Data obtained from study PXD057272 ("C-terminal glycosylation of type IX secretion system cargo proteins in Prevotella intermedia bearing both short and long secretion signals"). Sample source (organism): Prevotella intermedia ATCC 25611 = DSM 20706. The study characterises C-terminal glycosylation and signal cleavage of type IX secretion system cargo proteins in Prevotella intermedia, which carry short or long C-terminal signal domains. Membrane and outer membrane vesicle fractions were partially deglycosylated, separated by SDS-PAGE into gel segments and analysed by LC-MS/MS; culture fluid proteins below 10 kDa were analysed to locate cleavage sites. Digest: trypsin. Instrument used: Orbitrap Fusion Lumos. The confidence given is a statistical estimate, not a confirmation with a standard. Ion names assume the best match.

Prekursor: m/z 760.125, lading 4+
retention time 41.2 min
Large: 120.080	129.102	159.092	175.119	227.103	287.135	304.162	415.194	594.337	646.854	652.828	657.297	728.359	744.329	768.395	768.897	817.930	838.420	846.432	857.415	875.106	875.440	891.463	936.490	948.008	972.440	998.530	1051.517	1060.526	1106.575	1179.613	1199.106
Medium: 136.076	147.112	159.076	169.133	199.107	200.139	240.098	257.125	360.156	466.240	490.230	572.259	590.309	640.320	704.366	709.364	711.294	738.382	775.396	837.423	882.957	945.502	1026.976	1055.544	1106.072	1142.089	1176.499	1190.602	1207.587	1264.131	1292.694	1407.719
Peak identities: {"175.119": "y1 +R", "466.240": "y3 +YQ", "594.337": "y4 +K", "709.364": "y5 +D", "837.423": "y6 +Q", "936.490": "y7 +V", "1051.517": "y8 +D", "1179.613": "y9 +K", "590.309": "y9(2+)", "1292.694": "y10 +I", "646.854": "y10(2+)", "1407.719": "y11 +D", "704.366": "y11(2+)", "768.395": "y12(2+) +Q", "817.930": "y13(2+) +V", "891.463": "y14(2+) +F", "948.008": "y15(2+) +I", "998.530": "y16(2+) +T", "1055.544": "y17(2+) +N", "1106.072": "y18(2+) +T", "1199.106": "y20(2+) +N(deam)A", "875.106": "y22(3+) +PE", "159.076": "b2 +TG", "287.135": "b3 +Q", "415.194": "b4 +Q", "882.957": "y14-NH3(2+)", "1190.602": "y20-NH3(2+)", "199.107": "int PE-CO", "227.103": "int PE", "257.125": "int QQ", "490.230": "int FVQD", "120.080": "imm. F", "136.076": "imm. Y", "768.897": "y12(2+) M+1", "875.440": "y22(3+) M+1", "1106.575": "y18(2+) M+1"}
Likeliest peptide: TGQQPEN(deam)ATNTIFVQDIKDVQDKYQR
Probability: 0.60
Other possibilities: TGQQPENATN(deam)TIFVQDIKDVQDKYQR (prob. 0.25)
Protein match: Peptidase (D2S45_09500, A0A3R7W091)
Location: 373-398